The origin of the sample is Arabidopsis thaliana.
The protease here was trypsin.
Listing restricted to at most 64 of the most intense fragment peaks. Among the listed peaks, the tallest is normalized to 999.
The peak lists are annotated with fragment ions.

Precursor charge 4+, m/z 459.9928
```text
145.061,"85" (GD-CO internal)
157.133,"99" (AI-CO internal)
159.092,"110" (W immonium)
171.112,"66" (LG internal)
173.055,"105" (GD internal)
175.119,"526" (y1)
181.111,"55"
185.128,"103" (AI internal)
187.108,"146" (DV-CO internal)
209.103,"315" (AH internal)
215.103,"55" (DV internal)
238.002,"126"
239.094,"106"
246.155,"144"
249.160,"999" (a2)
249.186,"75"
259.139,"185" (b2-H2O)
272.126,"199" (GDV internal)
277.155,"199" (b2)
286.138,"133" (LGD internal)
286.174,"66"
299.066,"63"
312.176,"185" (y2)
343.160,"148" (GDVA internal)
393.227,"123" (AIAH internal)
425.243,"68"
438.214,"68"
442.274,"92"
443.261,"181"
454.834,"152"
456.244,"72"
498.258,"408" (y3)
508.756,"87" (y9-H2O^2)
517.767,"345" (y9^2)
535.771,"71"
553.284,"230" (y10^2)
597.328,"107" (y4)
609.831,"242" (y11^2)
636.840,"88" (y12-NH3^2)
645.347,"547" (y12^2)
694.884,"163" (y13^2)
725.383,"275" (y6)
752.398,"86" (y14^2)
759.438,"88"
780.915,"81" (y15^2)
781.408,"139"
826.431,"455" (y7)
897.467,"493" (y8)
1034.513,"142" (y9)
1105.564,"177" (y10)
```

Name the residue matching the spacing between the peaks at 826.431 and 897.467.
A gap of 71.036 fits alanine (A), residue mass 71.037.

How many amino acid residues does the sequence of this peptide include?
The peptide is 17 residues long.

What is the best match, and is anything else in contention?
{"YLGDVAIAHATGAVWHR": "99%"}

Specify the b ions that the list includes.
b2.

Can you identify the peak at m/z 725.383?
m/z 725.383 corresponds to y6, i.e. the last 6 residues (GAVWHR), charge 1+.